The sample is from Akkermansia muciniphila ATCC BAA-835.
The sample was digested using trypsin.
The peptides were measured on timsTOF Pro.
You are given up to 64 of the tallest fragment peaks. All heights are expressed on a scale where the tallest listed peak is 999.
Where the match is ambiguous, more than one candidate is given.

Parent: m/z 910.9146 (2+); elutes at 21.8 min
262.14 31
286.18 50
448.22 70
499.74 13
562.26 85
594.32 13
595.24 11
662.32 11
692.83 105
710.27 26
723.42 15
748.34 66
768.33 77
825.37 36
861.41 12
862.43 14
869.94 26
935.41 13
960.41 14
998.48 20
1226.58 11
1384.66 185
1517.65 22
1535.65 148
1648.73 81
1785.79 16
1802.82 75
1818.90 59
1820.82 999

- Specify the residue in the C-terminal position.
  Residue: lysine (K).

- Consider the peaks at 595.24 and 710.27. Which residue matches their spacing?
  With a residue mass of 115.03, aspartate (D) matches the gap of 115.03.

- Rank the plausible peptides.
  1. TAIC[+47.9847]GTDLHIWNWDK, probability 90%

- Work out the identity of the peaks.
  262.14 y2, 448.22 y3, 562.26 y4, 748.34 y5, 861.41 y6, 998.48 y7, 499.74 y7^2+, 1226.58 y9, 1384.66 y11, 692.83 y11^2+, 1535.65 y12, 768.33 y12^2+, 1648.73 y13, 286.18 b3, 595.24 b6, 710.27 b7, 960.41 b9, 1517.65 y12-H2O, 1820.82 prec

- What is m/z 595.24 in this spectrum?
  It is b6 at m/z 595.24: the first 6 residues (TAICGT), charge 1+.

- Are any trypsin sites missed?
  Missed sites: 0.

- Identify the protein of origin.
  L-threonine 3-dehydrogenase (tdh, B2UMC7), residues 38 to 52.